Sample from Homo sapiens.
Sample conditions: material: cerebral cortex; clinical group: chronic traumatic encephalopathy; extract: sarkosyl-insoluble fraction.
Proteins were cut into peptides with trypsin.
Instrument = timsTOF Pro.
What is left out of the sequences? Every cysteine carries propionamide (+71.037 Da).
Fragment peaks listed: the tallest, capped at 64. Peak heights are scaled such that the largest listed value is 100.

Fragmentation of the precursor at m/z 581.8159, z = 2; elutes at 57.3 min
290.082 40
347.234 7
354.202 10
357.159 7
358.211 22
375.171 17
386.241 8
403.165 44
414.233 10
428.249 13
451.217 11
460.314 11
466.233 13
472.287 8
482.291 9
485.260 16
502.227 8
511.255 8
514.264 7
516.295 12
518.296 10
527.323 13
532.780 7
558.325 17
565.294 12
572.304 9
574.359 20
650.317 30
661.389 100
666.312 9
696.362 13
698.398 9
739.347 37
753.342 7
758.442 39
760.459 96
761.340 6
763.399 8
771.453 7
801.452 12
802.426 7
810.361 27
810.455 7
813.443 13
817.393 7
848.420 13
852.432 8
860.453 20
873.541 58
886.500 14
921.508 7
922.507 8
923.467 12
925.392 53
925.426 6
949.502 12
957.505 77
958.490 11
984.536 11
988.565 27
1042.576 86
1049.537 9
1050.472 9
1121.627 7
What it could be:
1) CDIVSNLISK (prob. 0.99)
Theoretical neutral mass: 1161.6064 Da
Precursor mass error: +9.4 ppm
Backbone bonds with an ion: 7 of 9
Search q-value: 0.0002
Protein match: Integrin beta-8 (ITGB8, P26012)
Species: Homo sapiens
Measured neutral mass: 1161.617 Da
Matched peaks: 661.389 y6, 760.459 y7, 873.541 y8, 403.165 b3, 290.082 b2, 988.565 y9, 574.359 y5, 375.171 a3, 428.249 int(SNLI), 460.314 y4, 414.233 int(IVSN), 502.227 b4, 347.234 y3